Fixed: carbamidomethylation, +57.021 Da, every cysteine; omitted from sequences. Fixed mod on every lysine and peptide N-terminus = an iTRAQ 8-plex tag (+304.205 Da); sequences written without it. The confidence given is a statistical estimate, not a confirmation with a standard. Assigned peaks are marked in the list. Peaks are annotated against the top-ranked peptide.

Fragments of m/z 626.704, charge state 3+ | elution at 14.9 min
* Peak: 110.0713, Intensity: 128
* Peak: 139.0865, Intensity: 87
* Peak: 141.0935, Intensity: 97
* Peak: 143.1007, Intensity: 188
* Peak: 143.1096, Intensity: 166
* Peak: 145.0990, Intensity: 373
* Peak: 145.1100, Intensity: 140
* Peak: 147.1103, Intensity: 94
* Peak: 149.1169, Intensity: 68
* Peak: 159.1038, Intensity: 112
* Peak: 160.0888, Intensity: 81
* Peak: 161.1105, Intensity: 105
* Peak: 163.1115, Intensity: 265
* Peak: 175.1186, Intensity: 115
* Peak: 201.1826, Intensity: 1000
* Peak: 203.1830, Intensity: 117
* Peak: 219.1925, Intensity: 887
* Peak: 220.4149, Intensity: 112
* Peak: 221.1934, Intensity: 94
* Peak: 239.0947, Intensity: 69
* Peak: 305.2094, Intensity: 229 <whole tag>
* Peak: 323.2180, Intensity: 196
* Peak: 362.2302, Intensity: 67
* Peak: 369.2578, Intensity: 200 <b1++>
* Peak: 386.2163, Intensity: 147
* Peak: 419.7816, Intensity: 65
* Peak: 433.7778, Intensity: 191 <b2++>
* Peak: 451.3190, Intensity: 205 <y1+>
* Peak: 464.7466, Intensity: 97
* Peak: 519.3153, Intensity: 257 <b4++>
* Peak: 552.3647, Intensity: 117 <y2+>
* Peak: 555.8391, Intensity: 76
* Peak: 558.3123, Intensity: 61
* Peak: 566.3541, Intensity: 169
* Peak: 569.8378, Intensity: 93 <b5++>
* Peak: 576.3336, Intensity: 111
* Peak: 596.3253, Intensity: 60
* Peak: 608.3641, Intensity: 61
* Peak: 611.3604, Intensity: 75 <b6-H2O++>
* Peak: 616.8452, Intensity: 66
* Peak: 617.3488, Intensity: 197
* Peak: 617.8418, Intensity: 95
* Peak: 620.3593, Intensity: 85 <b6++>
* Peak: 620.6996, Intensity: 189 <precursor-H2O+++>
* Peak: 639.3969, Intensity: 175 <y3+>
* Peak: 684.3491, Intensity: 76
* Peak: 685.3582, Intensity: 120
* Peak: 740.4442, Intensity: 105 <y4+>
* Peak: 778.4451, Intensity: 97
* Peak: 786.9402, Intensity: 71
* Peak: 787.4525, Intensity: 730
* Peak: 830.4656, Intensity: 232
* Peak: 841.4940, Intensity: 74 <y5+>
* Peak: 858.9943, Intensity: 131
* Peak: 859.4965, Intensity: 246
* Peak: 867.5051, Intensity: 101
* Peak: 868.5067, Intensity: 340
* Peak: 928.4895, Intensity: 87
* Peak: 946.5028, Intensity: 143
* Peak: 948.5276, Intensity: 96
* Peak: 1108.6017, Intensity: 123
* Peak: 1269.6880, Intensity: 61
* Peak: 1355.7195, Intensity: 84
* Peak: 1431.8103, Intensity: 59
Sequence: KEGNTTSTK
Estimated probability: 0.99
Modified residues: only the fixed ones | Elemental formula: C59[13C]21H140N21[15N]3O26 | Matched intensity: 19% | Cleavages seen: 7 of 8 | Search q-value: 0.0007 | Protein: SHSP domain-containing protein (C7M84_019848, A0A3R7NMZ6) | Organism: Penaeus vannamei | Order not fixed by the main ion series: G3-N4

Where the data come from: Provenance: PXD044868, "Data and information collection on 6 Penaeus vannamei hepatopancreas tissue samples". The sample comes from Penaeus vannamei. Experimental condition: material: hepatopancreas; treatment: white spot syndrome virus infection; time: 12 h post infection. Peptides were produced with trypsin as the protease. The spectra were recorded on Q Exactive HF.